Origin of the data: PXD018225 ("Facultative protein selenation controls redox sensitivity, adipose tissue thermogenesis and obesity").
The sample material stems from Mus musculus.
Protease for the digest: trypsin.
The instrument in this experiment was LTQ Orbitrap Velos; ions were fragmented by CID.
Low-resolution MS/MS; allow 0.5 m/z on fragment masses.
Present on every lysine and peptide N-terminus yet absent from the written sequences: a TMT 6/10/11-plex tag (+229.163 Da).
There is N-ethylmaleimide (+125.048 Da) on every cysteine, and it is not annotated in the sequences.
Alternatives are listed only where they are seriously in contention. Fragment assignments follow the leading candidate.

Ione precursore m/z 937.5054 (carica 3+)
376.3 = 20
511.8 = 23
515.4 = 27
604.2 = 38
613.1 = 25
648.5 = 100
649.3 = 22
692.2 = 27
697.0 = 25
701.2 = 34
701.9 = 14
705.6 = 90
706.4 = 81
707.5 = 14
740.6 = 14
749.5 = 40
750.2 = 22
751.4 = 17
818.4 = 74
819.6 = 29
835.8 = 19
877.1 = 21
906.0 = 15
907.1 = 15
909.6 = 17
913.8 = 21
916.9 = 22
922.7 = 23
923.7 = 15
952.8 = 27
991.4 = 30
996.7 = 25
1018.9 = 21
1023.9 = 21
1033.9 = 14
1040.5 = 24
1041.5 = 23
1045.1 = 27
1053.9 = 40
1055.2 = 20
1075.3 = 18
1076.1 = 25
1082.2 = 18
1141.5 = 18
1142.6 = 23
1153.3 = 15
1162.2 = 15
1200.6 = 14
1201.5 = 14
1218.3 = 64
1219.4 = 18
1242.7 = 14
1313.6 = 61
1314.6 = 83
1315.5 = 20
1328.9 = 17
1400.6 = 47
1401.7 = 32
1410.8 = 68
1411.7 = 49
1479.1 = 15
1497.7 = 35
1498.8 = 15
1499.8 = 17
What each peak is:
376.3,y1 +K
818.4,y5
1200.6,y9
1410.8,y11 +PL
835.8,y14 2+ +TAS
515.4,b3 +GEV
1040.5,b7
1141.5,b8 +T
1313.6,b10 +TA
1400.6,b11 +S
701.2,b11 2+
1053.9,b18 2+
1218.3,b21 2+ +SEL
697.0,y11-H2O 2+
877.1,y15-H2O 2+
705.6,y11 2+ or y4
749.5,y12 2+ or b12 2+
1497.7,b12 or y12
819.6,y5 isotope
1401.7,b11 isotope
1411.7,y11 isotope
Interpretation: GEVPCTVTTASPLDD[-18.0106]AVLSELK
Estimated confidence: possible
Competing matches: GEVPCTVTTASPLD[-18.0106]DAVLSELK, possible
The doubt is over which residue is modified.
From protein: ATP synthase peripheral stalk subunit OSCP, mitochondrial (Atp5po, Q9DB20) | Location: 137-158 | Species: Mus musculus